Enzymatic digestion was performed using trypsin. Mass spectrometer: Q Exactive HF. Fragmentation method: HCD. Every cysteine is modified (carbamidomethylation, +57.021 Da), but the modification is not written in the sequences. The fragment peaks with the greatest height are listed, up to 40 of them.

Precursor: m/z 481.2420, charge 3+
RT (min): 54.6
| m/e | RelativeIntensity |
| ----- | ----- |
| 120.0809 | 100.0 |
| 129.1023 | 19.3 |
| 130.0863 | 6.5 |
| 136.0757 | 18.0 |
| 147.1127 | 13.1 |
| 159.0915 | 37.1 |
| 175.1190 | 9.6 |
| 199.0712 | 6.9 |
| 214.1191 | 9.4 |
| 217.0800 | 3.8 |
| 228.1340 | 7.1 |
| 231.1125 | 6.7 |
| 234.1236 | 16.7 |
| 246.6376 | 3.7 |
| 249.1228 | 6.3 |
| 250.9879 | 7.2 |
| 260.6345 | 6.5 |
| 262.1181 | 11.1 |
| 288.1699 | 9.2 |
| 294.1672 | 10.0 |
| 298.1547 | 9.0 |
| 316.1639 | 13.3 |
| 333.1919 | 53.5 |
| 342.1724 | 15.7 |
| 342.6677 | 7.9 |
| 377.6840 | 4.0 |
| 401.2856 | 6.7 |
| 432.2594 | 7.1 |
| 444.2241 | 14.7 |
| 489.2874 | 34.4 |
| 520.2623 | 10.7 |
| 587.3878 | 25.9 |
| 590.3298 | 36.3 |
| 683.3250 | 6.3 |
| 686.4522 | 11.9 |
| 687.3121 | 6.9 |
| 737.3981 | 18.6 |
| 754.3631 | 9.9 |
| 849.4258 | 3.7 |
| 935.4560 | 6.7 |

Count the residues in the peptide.
13 amino acid residues.

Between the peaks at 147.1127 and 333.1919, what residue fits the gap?
The two peaks differ by 186.0792; this matches tryptophan (W), residue mass 186.0793.

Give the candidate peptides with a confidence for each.
AGVNFSEFTGVWK
Certainty: 99%
Other possibilities: none

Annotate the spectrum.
{"F immonium": 120.0809, "y1-H2O": 129.1023, "y1-NH3": 130.0863, "y1": 147.1127, "W immonium": 159.0915, "internal SE-H2O": 199.0712, "internal VN": 214.1191, "internal SE": 217.0800, "b3": 228.1340, "internal FT-H2O": 231.1125, "internal NF-CO": 234.1236, "internal FT": 249.1228, "internal NF": 262.1181, "y2-NH3": 316.1639, "y2": 333.1919, "y3": 432.2594, "internal TGVW": 444.2241, "y5": 590.3298, "b7-H2O": 687.3121, "y6": 737.3981, "y8-H2O": 935.4560}
Apparently also in the isolation window: RHPEYAVSVLLR [z=3] - y1 175.1190, b2 294.1672, y3 401.2856, b4 520.2623, y5 587.3878, b5 683.3250, y6 686.4522, b6 754.3631